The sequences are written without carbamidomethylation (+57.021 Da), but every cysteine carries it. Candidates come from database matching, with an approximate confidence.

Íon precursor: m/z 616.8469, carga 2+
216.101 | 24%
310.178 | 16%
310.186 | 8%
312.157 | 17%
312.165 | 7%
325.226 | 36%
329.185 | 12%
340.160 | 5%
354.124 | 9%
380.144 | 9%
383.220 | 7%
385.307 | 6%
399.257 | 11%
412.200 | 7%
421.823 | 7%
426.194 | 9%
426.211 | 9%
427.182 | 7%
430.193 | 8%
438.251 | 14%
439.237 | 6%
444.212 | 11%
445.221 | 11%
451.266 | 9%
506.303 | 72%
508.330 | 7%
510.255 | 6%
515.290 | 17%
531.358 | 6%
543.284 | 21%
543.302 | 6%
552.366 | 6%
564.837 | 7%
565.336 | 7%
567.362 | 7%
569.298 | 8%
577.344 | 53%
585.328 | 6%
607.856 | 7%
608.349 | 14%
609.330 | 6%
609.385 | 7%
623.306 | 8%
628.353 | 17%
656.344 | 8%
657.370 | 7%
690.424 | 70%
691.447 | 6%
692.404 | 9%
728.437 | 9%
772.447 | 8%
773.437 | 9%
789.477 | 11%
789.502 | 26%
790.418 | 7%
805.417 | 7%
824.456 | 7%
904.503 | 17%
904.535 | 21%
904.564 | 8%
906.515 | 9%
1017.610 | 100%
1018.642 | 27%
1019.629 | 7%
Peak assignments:
  310.18 y_2
  506.30 y_4
  577.34 y_5
  690.42 y_6
  789.48 y_7
  904.50 y_8
  1017.61 y_9
  216.10 b_2
  329.19 b_3
  444.21 b_4
  543.28 b_5
  824.46 b_8
  772.45 y_7-NH3
  312.16 b_3-NH3
  426.19 b_4-H2O
  427.18 b_4-NH3
  906.52 b_9-NH3
  515.29 a_5
  607.86 precursor-H2O^2
  608.35 precursor-NH3^2
  325.23 int PVK
Candidates, best first: {"SQLDVLAPVKY": "99%"}
Modified residues: none
Chemical formula: C57H93N13O17
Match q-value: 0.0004

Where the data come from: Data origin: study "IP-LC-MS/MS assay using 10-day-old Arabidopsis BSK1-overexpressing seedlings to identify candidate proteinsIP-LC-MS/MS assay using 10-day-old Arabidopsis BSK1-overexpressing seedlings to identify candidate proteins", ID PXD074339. Material from Arabidopsis thaliana was analysed. Experimental condition: material: seedlings; time: 10 days; extract: anti-GFP immunoprecipitation. For digestion, trypsin was used. Spectra were acquired by CID fragmentation; the instrument was timsTOF Pro.